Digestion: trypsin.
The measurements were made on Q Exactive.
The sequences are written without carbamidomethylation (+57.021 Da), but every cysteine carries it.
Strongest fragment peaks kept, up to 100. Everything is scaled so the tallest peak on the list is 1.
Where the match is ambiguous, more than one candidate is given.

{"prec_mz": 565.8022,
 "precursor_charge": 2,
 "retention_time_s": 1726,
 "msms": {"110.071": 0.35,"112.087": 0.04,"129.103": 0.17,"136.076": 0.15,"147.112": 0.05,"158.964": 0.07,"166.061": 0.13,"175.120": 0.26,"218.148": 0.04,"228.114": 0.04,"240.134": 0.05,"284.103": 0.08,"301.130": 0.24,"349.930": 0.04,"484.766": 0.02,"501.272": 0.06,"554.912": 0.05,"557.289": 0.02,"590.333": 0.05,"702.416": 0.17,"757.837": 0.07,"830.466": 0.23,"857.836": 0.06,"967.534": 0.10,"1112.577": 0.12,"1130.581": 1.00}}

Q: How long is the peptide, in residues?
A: 9 residues long.

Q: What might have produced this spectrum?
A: YHQLETAIR (99%)

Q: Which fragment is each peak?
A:
- 110.071: Imm-H
- 112.087: Imm-R-NH3
- 136.076: Imm-Y
- 175.120: y1
- 301.130: b2
- 557.289: precursor-NH3++
- 702.416: y6
- 967.534: y8

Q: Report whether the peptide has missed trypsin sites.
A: None were missed.

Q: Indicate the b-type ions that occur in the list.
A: b2.

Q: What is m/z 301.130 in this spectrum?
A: The ion observed at m/z 301.130 is b2. It represents the first 2 residues (YH), charge 1+.